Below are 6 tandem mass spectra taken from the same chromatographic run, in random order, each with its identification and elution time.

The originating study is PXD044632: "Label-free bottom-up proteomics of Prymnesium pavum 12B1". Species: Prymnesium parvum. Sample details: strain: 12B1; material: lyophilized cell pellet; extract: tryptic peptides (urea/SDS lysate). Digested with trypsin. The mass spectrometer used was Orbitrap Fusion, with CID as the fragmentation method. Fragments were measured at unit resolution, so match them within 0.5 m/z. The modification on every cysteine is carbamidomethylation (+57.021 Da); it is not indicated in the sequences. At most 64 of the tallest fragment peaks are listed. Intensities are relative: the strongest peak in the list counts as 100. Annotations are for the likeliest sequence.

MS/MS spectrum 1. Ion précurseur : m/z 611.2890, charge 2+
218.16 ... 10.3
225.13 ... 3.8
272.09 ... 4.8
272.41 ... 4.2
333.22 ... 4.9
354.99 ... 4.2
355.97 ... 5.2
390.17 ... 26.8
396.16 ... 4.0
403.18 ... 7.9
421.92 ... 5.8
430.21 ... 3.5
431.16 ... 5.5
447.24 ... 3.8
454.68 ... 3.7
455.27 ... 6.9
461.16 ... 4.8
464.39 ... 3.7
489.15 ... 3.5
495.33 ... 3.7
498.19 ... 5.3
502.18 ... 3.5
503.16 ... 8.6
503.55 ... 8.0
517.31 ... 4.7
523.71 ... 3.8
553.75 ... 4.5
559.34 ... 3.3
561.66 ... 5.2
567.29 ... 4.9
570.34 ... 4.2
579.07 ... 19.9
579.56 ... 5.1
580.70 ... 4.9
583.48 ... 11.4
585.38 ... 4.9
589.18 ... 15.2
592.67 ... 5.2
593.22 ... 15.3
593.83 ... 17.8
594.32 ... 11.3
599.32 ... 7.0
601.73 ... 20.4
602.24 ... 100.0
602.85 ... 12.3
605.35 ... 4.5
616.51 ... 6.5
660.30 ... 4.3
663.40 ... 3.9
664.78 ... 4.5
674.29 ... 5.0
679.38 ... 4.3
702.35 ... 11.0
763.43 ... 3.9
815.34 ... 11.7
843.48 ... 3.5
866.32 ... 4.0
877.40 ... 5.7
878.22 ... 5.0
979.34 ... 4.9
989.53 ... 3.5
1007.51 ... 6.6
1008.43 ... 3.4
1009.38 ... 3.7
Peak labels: 218.16 -> y2; 225.13 -> b2-H2O; 333.22 -> y3; 390.17 -> y4; 431.16 -> a4; 503.16 -> y5; 589.18 -> b5-NH3; 599.32 -> y6-NH3; 602.24 -> precursor-H2O++; 616.51 -> y6; 702.35 -> b6-NH3; 763.43 -> y7; 815.34 -> b7-NH3; 979.34 -> y9
Match: QNTDM[Oxidation]LLGDAK (99%)
Elution time: 44.4 minutes

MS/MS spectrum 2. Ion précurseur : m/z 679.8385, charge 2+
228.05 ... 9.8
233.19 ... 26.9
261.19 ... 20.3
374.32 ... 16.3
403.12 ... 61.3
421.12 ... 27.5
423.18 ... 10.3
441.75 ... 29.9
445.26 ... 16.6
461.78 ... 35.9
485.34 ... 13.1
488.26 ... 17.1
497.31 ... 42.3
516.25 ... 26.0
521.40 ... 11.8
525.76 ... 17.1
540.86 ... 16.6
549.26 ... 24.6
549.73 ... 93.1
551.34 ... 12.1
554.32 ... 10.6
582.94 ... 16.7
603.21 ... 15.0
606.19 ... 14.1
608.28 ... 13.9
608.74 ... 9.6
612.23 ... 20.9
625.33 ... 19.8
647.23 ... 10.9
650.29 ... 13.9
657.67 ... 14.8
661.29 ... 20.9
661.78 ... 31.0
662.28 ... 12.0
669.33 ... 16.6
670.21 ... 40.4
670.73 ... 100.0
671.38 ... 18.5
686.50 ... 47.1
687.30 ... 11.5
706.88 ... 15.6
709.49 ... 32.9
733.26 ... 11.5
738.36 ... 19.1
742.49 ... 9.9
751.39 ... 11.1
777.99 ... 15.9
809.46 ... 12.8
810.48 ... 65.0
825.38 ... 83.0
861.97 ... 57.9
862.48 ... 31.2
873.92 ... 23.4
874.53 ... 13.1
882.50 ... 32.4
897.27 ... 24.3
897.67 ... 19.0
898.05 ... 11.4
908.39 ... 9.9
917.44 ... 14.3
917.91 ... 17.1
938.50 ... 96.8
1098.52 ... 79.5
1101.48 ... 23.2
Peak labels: 233.19 -> a2; 261.19 -> b2; 374.32 -> y3; 403.12 -> b3-H2O; 421.12 -> b3; 445.26 -> y4; 549.26 -> b5; 549.73 -> y10++; 608.28 -> y5; 650.29 -> b6; 670.73 -> precursor-H2O++; 709.49 -> y6; 733.26 -> b7-H2O; 751.39 -> b7; 810.48 -> y7; 938.50 -> y9; 1098.52 -> y10
Match: FICGATTYANLK (99%)
Elution time: 69.8 minutes

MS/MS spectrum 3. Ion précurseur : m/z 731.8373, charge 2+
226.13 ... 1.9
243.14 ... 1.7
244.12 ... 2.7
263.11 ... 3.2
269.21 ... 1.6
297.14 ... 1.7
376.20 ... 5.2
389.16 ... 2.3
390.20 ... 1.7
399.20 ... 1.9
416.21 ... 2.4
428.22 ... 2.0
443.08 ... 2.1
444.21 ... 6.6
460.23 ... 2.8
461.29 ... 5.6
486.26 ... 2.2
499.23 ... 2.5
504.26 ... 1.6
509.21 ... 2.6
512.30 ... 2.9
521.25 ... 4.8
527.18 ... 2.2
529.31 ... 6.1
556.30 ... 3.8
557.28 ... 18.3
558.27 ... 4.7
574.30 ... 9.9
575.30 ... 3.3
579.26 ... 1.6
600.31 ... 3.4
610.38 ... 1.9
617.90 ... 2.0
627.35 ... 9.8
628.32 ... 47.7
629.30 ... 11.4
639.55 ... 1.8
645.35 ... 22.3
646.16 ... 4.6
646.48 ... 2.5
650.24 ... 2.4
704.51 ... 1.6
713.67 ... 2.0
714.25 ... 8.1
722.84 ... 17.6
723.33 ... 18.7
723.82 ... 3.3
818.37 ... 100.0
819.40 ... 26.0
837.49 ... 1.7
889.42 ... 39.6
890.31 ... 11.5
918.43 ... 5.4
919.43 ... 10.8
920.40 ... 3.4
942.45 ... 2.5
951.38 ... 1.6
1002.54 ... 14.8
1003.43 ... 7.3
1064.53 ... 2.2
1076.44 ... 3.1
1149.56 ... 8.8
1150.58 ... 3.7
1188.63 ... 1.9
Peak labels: 226.13 -> b3-NH3; 243.14 -> b3; 297.14 -> b4-NH3; 443.08 -> b5-H2O; 444.21 -> b5-NH3; 461.29 -> b5; 521.25 -> y4; 556.30 -> b6-H2O; 557.28 -> b6-NH3; 558.27 -> b6-NH3 isotope; 574.30 -> b6; 627.35 -> b7-H2O; 628.32 -> b7-NH3; 629.30 -> b7-NH3 isotope; 645.35 -> b7; 646.16 -> b7 isotope; 650.24 -> y5; 722.84 -> precursor-H2O++; 818.37 -> y7; 819.40 -> y7 isotope; 889.42 -> y8; 890.31 -> y8 isotope; 942.45 -> b10; 1002.54 -> y9; 1003.43 -> y9 isotope; 1149.56 -> y10; 1150.58 -> y10 isotope
Match: ANGAFLAPAEGCER (99%)
Elution time: 57.6 minutes

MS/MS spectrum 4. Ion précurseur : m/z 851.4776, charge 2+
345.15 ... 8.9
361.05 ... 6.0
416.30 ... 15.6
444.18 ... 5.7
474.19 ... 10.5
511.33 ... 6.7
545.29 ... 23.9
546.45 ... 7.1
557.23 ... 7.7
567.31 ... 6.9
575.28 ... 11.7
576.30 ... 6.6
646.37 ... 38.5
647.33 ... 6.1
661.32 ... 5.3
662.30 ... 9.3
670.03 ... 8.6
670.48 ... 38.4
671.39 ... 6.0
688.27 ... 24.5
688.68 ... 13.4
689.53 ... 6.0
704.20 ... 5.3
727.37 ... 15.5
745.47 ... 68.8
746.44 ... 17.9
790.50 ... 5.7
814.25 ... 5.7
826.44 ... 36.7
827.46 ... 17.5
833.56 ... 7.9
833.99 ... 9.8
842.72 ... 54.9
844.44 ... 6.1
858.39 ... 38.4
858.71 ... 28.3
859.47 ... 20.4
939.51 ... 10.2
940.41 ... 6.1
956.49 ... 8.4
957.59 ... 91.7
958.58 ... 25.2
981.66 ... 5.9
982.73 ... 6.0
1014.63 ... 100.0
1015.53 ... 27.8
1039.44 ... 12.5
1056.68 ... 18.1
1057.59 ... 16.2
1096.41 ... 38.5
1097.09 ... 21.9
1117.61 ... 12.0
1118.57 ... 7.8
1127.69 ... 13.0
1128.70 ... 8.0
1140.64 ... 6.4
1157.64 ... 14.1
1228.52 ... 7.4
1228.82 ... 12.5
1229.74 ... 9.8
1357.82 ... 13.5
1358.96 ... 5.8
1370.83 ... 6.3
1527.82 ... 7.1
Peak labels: 345.15 -> y3; 416.30 -> y4; 474.19 -> b5; 545.29 -> y5; 546.45 -> y5 isotope; 557.23 -> b6-H2O; 575.28 -> b6; 646.37 -> y6; 647.33 -> y6 isotope; 670.48 -> b7-H2O; 688.27 -> b7; 727.37 -> b8-H2O or y7-H2O; 745.47 -> y7 or b8; 826.44 -> b9-H2O; 827.46 -> b9-H2O isotope; 842.72 -> precursor-H2O++; 844.44 -> b9; 858.39 -> y8; 939.51 -> b10-H2O or y9-H2O; 957.59 -> y9; 958.58 -> y9 isotope; 1014.63 -> y10; 1015.53 -> y10 isotope; 1056.68 -> b11; 1127.69 -> y11; 1128.70 -> y11 isotope; 1140.64 -> b12-NH3; 1157.64 -> b12; 1228.82 -> y12; 1229.74 -> y12 isotope; 1357.82 -> b14; 1358.96 -> b14 isotope; 1370.83 -> y14; 1527.82 -> b16
Match: LAM[Oxidation]AATLGVIVTEAGIR (99%)
Elution time: 104.1 minutes

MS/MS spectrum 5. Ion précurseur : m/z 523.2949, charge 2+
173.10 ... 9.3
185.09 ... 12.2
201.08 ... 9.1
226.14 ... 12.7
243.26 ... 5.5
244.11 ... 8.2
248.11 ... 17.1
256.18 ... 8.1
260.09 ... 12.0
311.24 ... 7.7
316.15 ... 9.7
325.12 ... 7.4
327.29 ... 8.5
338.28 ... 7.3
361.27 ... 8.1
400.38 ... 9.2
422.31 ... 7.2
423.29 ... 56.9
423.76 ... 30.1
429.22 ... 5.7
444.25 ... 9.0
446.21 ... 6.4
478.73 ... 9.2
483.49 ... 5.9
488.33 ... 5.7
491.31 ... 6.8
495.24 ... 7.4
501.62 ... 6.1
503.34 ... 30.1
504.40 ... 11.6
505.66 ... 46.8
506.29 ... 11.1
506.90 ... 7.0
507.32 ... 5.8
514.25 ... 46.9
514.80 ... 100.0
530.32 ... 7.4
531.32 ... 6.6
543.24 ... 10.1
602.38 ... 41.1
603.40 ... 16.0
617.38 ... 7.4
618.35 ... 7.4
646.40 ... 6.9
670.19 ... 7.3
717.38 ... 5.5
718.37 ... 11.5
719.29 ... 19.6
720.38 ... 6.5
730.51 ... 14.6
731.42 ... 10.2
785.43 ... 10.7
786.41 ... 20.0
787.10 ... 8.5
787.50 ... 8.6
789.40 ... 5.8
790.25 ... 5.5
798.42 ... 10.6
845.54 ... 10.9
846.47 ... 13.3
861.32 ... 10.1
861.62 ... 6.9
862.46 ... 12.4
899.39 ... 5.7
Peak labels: 173.10 -> a2; 201.08 -> b2; 248.11 -> y2; 316.15 -> b3; 361.27 -> y3; 423.29 -> y8++; 444.25 -> b4; 503.34 -> y5; 504.40 -> y5 isotope; 514.25 -> precursor-H2O++; 543.24 -> b5; 602.38 -> y6; 603.40 -> y6 isotope; 730.51 -> y7; 798.42 -> b8; 845.54 -> y8; 899.39 -> b9
Match: AEDKVAALTK (99%)
Elution time: 22.0 minutes

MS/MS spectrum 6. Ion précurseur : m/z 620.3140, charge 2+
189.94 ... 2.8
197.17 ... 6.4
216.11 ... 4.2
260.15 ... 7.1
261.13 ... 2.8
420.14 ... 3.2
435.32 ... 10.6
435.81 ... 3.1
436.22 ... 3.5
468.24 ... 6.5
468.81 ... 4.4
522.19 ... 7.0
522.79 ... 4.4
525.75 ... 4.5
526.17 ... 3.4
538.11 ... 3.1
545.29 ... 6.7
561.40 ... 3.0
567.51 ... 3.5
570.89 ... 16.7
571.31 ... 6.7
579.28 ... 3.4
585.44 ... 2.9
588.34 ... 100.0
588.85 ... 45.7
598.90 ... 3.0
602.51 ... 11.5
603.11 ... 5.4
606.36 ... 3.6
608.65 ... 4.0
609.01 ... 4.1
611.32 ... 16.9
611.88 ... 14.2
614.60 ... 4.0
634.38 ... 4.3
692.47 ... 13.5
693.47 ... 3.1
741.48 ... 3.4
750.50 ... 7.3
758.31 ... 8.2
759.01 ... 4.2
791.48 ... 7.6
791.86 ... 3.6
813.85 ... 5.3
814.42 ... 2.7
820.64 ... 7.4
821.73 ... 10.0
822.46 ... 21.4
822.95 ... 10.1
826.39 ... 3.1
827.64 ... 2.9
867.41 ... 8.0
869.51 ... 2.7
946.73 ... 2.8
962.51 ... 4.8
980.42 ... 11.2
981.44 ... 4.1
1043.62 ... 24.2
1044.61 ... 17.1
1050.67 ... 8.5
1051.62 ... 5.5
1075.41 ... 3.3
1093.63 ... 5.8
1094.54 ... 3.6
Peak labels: 260.15 -> y2; 420.14 -> b3; 545.29 -> y5; 611.32 -> precursor-H2O++; 692.47 -> y6; 693.47 -> y6 isotope; 820.64 -> y7; 867.41 -> b7; 962.51 -> b8-H2O; 980.42 -> b8; 981.44 -> b8 isotope; 1050.67 -> y9; 1051.62 -> y9 isotope; 1093.63 -> b9; 1094.54 -> b9 isotope
Match: [Acetyl]-M[Oxidation]DDKFTALLK (99%)
Elution time: 85.3 minutes